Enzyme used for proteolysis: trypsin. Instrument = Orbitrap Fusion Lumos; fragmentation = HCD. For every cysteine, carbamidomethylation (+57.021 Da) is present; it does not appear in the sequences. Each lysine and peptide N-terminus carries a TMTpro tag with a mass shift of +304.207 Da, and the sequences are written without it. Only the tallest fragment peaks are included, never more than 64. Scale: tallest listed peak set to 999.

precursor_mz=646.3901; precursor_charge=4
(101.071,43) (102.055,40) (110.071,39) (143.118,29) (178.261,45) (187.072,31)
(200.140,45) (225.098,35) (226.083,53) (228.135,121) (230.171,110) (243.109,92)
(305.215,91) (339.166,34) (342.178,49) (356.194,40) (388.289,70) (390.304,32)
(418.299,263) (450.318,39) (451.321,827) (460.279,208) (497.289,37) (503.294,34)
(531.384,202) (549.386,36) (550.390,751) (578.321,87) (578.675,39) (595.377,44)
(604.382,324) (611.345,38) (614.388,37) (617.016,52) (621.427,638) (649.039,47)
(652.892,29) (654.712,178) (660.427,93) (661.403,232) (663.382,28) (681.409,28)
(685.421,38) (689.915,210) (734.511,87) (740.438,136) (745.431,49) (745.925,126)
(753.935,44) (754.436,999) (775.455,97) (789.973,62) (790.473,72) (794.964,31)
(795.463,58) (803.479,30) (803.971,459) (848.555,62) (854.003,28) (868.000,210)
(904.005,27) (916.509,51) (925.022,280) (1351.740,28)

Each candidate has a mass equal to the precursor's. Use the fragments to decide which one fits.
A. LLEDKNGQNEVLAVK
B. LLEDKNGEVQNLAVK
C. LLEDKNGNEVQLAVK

B - LLEDKNGEVQNLAVK.

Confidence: 99%
Peak assignments: imm. Q (101.071) | imm. E (102.055) | GE internal (187.072) | VQ-CO internal (200.140) | VQ internal (228.135) | QN internal (243.109) | tag ion (305.215) | VQN internal (342.178) | QNL internal (356.194) | a1 (390.304) | b1 (418.299) | y1 (451.321) | b2 (531.384) | y2 (550.390) | b5-H2O²⁺ (595.377) | b5²⁺ (604.382) | y3 (621.427) | b6-NH3²⁺ (652.892) | b3 (660.427) | b6²⁺ (661.403) | b7²⁺ (689.915) | y4 (734.511) | b8-H2O²⁺ (745.431) | b8-NH3²⁺ (745.925) | b8²⁺ (754.436) | b4 (775.455) | b9-H2O²⁺ (794.964) | b9-NH3²⁺ (795.463) | b9²⁺ (803.971) | y5 (848.555) | b10²⁺ (868.000) | b11-NH3²⁺ (916.509) | b11²⁺ (925.022)